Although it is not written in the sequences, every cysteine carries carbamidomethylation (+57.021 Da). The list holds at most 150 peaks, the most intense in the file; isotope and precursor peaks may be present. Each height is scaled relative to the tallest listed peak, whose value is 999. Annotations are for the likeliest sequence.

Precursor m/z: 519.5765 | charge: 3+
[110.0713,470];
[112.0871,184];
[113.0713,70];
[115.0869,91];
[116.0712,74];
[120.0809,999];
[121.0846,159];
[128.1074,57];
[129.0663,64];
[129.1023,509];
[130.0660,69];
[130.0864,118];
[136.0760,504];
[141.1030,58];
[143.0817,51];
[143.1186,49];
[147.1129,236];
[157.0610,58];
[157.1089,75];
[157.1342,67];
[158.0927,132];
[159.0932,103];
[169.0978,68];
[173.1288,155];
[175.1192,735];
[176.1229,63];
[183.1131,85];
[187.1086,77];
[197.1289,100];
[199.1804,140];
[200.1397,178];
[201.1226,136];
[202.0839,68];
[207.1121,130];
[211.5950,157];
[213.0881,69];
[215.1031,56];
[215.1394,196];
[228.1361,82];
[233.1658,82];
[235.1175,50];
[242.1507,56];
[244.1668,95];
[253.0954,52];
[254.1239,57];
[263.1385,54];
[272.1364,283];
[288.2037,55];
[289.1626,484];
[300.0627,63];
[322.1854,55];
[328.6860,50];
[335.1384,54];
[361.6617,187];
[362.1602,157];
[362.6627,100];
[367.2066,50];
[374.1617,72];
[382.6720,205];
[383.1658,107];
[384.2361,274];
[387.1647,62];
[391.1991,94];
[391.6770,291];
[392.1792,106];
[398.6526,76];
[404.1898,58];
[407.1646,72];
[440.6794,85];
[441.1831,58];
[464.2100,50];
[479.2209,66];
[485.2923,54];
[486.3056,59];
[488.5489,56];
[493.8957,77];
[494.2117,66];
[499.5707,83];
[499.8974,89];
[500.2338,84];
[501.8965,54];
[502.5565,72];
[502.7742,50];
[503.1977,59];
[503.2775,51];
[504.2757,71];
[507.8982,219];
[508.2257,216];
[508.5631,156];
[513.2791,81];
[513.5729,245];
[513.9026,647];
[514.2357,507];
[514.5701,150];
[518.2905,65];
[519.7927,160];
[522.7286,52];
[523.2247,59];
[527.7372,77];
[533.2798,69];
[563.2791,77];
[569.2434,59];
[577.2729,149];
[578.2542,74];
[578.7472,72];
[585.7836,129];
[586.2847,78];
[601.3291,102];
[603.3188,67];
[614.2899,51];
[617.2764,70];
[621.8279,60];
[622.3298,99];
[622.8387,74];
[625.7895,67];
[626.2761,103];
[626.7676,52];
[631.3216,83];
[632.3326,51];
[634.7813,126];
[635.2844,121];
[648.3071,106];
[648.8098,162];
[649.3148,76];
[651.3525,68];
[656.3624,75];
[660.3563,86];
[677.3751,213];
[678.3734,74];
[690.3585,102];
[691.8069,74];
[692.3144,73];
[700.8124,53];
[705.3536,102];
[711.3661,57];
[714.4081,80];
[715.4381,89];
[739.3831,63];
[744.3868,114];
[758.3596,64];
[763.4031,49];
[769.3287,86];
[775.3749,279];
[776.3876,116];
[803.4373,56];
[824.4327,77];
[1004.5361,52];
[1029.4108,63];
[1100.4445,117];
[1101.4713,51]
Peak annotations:
- 175.1192: y1 +R
- 289.1626: y2 +N
- 404.1898: y3 +D
- 631.3216: y5 +QV
- 522.7286: y8²⁺ +FD[Cation:Ca]L
- 228.1361: b2 +NL
- 384.2361: b3 +R
- 513.2791: b4 +E
- 407.1646: b6²⁺ +FD[Cation:Ca]
- 527.7372: b8²⁺ +LQ
- 577.2729: b9²⁺ +V
- 634.7813: b10²⁺ +D
- 691.8069: b11²⁺ +N
- 157.1089: y1-H2O
- 158.0927: y1-NH3
- 272.1364: y2-NH3
- 387.1647: y3-NH3
- 614.2899: y5-NH3
- 440.6794: y7-NH3²⁺
- 367.2066: b3-NH3
- 398.6526: b6-NH3²⁺
- 626.2761: b10-NH3²⁺
- 200.1397: a2
- 513.5729: prec-H2O³⁺
- 513.9026: prec-NH3³⁺
- 112.0871: imm R-NH3
- 120.0809: imm F
- 121.0846: imm F+i
- 176.1229: y1+i
- 441.1831: y7-NH3²⁺+i
- 514.2357: prec-NH3³⁺+i
- 514.5701: prec-NH3³⁺+2i
- 635.2844: b10²⁺+i
- 692.3144: b11²⁺+i
Possible sequences:
* NLREFDLQVDNR and a calcium ion in place of two protons (+37.947 Da), position not fixed by the fragments [90%]
From protein: Laminin subunit gamma-2 (LAMC2, Q13753)
Residues: 954-965
Precursor neutral mass: 1555.708 Da

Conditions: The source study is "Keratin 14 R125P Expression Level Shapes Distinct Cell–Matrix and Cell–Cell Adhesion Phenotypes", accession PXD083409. In terms of species, the sample is from Homo sapiens. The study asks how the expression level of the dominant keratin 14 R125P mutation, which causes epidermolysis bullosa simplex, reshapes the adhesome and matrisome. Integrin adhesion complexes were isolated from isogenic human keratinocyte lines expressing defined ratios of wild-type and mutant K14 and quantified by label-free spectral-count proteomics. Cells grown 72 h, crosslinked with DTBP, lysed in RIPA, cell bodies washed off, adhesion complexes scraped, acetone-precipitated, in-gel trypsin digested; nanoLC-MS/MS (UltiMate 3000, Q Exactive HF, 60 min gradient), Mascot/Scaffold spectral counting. Recorded for this sample: material: integrin adhesion complexes from keratinocytes; time: 72 h culture; extract: DTBP-crosslinked integrin adhesion complex isolation, in-gel trypsin digestion. Digestion of the proteins employed trypsin. The instrument in this experiment was Q Exactive HF.